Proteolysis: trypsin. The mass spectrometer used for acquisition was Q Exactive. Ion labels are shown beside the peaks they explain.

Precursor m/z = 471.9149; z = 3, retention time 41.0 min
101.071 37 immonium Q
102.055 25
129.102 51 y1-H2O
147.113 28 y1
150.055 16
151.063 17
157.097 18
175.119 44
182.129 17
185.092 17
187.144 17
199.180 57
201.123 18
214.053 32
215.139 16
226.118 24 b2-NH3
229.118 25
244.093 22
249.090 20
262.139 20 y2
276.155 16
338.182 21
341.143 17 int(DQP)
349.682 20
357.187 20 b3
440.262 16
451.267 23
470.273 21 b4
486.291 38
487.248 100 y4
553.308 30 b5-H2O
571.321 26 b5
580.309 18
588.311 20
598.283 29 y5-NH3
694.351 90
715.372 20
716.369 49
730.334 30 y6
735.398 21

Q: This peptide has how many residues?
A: Residue count: 12.

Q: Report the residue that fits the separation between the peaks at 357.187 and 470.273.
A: The difference is 113.086, which corresponds to leucine or isoleucine (L/I), residue mass 113.084.

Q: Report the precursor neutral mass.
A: Take the m/z, subtract 1.00728, multiply what remains by 3, and you get 1412.723 Da.

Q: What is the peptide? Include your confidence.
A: KNNLTLDQPQDK (confidence 99%)

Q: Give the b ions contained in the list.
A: b3, b4 and b5.

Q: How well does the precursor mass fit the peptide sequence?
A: Calculated m/z 471.9159 implies an error of -2.2 ppm.